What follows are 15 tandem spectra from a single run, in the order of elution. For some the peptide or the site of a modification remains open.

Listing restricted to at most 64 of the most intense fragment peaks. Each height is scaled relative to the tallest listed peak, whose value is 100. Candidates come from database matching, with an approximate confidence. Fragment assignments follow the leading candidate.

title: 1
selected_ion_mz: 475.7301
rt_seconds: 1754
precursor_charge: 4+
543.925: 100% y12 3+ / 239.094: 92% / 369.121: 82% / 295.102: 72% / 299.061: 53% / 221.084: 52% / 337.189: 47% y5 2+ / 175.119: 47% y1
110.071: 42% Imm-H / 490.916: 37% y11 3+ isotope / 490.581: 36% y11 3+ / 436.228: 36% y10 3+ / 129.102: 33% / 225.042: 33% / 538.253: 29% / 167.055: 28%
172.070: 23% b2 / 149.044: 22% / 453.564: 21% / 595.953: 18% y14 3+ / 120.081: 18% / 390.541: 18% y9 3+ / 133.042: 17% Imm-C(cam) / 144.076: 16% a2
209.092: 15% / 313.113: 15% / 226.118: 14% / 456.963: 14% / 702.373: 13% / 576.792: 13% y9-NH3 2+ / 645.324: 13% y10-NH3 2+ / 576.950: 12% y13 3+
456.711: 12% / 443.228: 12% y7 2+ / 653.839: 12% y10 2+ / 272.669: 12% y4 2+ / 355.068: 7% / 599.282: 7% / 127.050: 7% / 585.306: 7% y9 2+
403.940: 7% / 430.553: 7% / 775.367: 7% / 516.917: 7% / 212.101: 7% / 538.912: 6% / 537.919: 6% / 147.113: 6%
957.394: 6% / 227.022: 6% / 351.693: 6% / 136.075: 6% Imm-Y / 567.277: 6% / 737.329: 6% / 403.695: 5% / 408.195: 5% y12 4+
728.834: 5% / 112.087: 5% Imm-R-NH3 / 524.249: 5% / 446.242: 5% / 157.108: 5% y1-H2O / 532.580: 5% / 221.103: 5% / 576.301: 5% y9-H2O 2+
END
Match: NGVC(cam)YHQRPDENVRR, 99%

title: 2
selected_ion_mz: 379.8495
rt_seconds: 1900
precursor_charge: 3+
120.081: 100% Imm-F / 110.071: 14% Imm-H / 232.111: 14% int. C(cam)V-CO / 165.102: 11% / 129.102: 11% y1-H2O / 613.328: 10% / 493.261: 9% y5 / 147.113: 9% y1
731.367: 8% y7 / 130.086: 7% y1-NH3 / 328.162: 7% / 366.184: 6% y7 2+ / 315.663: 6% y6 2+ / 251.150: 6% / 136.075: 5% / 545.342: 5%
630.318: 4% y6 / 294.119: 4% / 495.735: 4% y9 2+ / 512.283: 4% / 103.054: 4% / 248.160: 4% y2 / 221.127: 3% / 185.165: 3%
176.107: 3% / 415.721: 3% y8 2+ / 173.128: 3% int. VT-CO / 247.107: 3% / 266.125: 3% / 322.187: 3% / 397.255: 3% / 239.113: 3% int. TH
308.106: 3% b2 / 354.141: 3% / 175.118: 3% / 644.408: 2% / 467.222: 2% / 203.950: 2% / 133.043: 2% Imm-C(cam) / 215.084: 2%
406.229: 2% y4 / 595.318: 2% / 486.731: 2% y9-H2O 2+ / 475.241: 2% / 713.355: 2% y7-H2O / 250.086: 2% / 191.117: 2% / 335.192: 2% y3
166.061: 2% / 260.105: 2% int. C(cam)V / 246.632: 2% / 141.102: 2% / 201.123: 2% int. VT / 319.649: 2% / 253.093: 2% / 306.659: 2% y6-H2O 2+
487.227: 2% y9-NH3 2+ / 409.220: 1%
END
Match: FC(cam)VTHSASTK, 99%

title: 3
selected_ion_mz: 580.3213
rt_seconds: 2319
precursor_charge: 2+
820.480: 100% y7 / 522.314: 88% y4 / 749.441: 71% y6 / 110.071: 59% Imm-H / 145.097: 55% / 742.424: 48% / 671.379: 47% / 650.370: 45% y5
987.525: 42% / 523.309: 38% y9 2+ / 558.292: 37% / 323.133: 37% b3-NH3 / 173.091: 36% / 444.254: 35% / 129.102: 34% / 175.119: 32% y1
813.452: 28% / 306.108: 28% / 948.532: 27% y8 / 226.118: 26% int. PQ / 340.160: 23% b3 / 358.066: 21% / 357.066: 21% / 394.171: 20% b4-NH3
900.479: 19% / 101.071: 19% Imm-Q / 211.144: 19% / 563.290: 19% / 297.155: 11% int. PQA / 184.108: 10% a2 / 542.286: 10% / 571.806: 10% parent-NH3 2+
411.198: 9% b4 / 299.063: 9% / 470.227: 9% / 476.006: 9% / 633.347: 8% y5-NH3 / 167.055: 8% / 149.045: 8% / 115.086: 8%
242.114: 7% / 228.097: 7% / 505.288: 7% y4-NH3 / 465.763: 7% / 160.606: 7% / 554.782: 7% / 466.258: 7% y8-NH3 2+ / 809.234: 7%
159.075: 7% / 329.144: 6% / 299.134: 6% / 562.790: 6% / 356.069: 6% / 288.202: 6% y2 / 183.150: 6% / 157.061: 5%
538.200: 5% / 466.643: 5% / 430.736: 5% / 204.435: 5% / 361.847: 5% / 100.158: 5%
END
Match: NPQAVQPHLR, 99%

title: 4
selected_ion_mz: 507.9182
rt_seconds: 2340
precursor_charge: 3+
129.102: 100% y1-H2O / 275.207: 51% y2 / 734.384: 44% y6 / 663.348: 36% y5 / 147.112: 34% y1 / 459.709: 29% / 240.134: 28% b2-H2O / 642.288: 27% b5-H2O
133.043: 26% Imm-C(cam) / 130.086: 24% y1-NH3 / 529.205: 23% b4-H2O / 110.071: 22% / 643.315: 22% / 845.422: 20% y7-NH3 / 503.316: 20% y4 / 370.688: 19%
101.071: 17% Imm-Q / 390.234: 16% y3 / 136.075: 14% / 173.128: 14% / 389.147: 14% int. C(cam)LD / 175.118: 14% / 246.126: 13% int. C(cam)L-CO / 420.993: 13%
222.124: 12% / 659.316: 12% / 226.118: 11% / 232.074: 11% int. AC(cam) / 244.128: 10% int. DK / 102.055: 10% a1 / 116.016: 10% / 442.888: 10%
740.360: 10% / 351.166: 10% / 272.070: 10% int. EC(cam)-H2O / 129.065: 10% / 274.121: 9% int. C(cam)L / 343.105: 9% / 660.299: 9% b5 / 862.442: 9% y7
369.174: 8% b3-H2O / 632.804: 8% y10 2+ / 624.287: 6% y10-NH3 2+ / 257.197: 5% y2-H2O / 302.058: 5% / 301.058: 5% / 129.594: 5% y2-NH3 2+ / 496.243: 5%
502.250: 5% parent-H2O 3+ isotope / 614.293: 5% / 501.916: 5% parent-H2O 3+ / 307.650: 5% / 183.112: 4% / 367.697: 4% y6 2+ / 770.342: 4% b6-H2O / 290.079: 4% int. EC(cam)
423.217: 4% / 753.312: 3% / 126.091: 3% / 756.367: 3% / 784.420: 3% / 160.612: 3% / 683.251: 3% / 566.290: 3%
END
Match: EKEC(cam)LQAC(cam)LDKK, 99%

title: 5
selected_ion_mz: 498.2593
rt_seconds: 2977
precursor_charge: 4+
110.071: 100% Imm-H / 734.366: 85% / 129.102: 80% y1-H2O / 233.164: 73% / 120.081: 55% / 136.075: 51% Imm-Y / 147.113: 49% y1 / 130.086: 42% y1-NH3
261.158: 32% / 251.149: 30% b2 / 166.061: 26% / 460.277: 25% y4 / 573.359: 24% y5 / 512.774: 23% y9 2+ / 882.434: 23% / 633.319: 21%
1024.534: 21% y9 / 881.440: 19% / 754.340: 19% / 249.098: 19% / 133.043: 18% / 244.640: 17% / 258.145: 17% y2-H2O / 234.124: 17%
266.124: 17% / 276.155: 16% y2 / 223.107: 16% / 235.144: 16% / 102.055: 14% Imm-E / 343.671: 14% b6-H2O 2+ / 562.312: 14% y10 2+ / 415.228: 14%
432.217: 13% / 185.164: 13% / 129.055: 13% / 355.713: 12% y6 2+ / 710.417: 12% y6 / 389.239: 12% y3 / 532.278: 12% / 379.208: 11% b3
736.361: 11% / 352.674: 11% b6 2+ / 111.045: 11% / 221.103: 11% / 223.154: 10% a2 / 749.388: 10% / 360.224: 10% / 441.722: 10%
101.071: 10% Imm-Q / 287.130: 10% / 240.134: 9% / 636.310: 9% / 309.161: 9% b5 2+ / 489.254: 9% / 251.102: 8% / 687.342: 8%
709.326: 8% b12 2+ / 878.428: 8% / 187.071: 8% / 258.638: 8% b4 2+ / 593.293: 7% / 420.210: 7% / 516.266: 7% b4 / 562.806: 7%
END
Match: IHQHTSYVGEQHLALEK, 99%

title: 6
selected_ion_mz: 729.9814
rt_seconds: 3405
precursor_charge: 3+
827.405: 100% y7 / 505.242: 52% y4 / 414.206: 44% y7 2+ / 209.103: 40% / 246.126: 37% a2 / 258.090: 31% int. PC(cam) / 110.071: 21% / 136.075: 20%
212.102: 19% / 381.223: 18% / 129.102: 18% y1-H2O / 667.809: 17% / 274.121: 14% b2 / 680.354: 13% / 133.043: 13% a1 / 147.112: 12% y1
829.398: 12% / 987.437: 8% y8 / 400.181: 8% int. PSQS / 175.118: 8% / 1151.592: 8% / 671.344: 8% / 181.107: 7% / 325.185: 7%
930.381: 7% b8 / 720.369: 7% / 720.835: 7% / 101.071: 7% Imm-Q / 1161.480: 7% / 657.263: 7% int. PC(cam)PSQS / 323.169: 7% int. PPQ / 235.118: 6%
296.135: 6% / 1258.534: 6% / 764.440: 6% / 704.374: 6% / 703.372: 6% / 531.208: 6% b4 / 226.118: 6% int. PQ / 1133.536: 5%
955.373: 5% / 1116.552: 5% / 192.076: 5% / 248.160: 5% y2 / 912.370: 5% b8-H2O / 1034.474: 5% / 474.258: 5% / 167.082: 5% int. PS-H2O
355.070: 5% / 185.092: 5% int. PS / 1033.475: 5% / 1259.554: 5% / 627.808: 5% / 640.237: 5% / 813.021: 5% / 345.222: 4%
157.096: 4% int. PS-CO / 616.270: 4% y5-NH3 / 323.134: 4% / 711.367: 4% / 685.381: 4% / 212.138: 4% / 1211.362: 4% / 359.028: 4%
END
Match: C(cam)LPC(cam)PSQSPSSC(cam)PPQPC(cam)TK, 99%

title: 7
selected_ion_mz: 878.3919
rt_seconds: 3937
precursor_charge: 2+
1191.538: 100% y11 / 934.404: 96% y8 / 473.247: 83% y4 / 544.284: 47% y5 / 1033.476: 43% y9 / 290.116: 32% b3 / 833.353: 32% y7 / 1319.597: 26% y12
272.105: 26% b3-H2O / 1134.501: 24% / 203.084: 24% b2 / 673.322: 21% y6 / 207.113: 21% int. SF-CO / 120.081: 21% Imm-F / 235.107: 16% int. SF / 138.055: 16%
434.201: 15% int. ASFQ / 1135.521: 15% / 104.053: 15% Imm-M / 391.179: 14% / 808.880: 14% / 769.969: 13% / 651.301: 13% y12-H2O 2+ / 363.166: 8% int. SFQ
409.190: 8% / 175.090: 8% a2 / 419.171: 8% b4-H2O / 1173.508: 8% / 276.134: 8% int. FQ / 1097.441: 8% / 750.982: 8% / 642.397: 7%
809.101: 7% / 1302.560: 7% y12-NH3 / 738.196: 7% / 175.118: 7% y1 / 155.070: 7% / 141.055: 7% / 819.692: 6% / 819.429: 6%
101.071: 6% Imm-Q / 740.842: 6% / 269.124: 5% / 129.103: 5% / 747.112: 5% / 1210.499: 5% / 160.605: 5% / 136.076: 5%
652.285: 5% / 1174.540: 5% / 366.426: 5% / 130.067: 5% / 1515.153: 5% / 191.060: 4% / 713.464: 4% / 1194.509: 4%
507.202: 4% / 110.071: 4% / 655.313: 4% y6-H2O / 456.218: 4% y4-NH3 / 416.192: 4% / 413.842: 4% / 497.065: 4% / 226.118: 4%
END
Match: MASFQGTVTC(cam)EAPNSR, 99%

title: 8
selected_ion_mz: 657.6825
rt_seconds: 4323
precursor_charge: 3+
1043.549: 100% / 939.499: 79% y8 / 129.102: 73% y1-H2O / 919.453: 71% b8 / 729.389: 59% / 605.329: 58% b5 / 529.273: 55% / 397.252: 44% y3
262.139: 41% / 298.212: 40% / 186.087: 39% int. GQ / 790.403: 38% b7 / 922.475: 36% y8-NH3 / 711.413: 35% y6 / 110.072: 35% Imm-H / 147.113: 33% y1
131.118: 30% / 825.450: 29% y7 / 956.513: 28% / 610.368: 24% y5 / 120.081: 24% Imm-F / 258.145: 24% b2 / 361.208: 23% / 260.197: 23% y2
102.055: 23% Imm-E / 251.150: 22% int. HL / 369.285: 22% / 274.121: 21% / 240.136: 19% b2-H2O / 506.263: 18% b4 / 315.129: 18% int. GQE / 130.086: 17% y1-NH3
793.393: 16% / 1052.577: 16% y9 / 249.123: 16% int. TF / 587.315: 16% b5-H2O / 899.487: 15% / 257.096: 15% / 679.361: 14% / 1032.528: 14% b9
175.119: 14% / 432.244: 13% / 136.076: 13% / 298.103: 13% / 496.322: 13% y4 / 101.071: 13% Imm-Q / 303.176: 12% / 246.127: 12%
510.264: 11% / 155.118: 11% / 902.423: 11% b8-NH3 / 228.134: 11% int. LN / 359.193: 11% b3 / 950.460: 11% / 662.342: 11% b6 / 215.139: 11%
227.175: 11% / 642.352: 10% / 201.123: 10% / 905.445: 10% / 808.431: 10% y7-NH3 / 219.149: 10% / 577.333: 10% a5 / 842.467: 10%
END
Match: KETFVGQELNNTNVHLK, 99%

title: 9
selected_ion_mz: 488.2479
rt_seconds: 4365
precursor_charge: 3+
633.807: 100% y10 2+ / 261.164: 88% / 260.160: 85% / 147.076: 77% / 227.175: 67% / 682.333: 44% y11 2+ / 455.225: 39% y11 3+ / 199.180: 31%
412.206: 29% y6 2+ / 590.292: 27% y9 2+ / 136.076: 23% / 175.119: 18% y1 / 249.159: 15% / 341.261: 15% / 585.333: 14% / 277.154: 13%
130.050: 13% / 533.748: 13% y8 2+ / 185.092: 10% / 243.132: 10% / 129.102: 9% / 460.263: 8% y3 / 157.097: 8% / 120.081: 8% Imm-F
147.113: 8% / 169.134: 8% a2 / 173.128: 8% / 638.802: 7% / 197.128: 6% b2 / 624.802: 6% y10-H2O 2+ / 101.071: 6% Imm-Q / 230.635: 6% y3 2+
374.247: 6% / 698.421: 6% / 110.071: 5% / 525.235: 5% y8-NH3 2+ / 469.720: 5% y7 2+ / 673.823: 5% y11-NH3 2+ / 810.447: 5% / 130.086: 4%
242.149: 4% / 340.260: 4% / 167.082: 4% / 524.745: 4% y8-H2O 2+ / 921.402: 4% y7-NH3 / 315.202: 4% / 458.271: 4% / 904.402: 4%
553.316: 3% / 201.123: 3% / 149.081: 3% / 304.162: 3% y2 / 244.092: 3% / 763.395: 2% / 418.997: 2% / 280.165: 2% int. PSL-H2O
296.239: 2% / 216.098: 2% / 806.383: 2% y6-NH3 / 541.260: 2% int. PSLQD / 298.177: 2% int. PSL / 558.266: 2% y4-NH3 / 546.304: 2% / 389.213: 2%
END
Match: VPSLQDTFDRER, 99%

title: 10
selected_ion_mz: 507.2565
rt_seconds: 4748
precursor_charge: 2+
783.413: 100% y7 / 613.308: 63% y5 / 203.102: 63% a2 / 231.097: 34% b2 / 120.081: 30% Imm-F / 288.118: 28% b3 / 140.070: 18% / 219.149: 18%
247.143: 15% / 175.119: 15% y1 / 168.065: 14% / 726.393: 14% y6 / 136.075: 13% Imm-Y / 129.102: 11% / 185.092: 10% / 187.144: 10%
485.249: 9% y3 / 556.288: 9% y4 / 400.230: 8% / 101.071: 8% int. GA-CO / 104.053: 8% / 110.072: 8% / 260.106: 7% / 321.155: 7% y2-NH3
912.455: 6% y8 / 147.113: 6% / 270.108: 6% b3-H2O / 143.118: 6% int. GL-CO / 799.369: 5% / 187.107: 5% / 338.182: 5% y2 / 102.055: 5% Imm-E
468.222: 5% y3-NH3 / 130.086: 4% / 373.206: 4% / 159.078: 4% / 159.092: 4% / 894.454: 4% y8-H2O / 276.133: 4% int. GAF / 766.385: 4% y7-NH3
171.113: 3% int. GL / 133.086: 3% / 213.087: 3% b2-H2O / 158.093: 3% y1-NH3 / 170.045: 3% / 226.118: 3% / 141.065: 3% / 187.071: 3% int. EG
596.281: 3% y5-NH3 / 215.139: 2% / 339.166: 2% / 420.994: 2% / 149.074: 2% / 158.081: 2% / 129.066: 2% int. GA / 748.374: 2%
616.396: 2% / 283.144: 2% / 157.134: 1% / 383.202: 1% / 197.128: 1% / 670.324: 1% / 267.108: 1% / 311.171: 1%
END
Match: TEGLGAFYR, 99%

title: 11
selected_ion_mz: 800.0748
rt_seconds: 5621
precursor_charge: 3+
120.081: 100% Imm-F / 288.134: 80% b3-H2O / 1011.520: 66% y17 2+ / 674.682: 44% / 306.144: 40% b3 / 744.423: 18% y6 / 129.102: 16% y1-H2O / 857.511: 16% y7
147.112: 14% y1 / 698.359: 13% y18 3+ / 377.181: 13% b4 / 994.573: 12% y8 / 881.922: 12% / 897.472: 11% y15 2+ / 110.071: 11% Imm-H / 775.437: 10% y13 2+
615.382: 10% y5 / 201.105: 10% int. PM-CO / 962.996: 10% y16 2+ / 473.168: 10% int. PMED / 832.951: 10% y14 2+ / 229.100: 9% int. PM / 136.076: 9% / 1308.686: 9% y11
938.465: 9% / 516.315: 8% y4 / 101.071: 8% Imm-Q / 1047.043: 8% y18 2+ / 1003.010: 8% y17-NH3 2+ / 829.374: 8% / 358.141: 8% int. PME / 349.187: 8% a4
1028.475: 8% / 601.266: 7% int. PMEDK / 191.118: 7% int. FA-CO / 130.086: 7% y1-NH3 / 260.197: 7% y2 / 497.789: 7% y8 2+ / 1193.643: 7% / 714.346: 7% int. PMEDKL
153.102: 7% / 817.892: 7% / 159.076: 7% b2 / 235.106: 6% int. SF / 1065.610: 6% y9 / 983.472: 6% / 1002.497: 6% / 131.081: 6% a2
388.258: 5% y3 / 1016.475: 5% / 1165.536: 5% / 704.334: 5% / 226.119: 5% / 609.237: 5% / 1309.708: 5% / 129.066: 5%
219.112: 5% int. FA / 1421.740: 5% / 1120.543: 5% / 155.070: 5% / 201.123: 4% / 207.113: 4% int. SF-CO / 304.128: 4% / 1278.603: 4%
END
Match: ASFAPMEDKLN(deam)QAHLEVQQLK, 80%; alternatively ASFAPMEDKLNQ(deam)AHLEVQQLK, 15%
Localization is not certain.

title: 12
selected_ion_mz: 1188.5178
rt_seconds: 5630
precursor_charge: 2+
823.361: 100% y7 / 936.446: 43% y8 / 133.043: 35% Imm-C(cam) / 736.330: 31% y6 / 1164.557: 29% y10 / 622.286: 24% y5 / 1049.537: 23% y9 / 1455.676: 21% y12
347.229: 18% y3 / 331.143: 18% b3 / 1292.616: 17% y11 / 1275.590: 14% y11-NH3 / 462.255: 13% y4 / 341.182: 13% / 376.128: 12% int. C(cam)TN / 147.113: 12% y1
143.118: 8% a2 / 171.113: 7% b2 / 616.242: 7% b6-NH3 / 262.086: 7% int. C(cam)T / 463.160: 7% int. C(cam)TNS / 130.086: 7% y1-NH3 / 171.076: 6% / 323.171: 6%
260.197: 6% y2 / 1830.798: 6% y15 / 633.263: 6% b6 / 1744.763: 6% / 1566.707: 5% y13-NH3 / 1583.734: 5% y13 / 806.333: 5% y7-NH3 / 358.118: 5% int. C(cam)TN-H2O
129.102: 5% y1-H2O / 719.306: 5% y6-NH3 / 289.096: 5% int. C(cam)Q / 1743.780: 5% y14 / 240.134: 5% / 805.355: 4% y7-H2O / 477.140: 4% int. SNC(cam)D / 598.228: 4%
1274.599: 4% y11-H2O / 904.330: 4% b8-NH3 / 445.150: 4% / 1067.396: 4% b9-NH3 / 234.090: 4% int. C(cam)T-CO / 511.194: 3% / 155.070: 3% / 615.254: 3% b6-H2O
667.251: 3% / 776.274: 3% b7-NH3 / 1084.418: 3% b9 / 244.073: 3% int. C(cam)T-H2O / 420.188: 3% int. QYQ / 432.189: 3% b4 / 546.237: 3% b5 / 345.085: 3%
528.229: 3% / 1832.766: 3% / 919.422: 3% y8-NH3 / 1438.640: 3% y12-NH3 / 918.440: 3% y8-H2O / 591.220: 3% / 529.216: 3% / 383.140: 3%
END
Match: GLC(cam)TNSC(cam)QYQDLLSNC(cam)DSLK, 99%

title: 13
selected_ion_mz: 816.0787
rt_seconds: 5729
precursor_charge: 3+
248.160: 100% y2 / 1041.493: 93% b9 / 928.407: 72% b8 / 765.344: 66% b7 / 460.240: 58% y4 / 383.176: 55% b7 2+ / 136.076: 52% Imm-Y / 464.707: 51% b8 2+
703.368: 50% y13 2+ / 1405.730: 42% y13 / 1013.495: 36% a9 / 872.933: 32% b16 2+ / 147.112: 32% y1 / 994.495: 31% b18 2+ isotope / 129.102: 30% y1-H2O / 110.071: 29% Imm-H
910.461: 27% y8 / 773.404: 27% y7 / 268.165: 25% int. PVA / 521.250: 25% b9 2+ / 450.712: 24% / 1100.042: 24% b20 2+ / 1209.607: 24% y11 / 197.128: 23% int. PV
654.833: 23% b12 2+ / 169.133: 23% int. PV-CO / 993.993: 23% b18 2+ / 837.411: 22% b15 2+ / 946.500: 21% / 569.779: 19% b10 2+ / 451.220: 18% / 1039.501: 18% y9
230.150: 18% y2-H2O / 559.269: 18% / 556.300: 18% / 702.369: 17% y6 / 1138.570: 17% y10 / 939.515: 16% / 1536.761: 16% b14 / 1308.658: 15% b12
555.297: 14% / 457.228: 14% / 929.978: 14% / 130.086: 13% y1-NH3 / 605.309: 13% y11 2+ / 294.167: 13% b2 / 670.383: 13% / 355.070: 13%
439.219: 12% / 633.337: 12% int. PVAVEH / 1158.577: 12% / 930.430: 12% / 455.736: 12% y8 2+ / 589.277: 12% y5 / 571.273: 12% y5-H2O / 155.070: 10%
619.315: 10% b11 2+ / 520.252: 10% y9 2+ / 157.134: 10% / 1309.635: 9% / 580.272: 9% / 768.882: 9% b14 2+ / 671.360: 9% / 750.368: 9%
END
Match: RHPGMADYIPVAVEHAIEPDTK, 99%

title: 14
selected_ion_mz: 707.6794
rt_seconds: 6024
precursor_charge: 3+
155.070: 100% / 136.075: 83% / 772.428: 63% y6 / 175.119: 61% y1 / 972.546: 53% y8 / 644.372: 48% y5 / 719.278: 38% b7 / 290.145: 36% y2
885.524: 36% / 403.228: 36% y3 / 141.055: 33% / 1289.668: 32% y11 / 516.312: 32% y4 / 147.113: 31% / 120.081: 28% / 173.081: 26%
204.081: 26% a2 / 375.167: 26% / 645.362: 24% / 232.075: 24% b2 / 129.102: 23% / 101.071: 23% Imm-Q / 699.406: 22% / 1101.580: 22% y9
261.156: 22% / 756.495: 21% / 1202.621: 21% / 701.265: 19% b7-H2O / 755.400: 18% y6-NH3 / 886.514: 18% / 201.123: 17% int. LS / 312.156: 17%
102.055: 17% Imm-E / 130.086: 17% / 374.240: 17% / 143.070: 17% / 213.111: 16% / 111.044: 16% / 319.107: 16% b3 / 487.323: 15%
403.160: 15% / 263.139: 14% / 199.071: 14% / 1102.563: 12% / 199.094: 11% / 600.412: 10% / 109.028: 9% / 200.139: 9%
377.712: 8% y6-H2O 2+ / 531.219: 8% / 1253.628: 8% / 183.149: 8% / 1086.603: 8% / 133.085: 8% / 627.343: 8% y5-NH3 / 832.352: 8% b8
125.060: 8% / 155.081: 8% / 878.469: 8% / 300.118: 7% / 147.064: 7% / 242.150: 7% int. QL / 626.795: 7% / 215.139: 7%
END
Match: C(cam)ASQGSQLSTESLQQLLDR, 99%

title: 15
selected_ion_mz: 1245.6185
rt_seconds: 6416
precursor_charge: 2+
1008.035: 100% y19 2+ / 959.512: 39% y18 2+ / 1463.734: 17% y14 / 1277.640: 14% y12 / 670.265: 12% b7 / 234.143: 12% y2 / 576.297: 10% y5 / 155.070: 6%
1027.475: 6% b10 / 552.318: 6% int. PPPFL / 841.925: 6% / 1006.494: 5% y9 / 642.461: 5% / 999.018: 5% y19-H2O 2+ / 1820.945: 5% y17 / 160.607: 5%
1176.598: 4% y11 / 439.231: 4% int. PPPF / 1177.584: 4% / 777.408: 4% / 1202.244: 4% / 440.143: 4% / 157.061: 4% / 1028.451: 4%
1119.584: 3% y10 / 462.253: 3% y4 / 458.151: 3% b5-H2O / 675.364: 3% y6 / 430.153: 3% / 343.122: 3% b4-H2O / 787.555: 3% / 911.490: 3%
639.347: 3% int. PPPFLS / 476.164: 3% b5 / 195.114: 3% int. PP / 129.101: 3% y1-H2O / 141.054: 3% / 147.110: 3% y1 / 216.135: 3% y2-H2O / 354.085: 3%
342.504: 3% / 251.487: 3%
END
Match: SGSEDPPPFLSVTGLTETVNEVSK, 99%

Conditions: Species of origin: Homo sapiens. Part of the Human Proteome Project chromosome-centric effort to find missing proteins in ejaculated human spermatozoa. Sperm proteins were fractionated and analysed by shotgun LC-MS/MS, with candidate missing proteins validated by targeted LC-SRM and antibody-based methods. Experimental condition: material: ejaculated spermatozoa. The digestion used trypsin. Fragmentation used: HCD.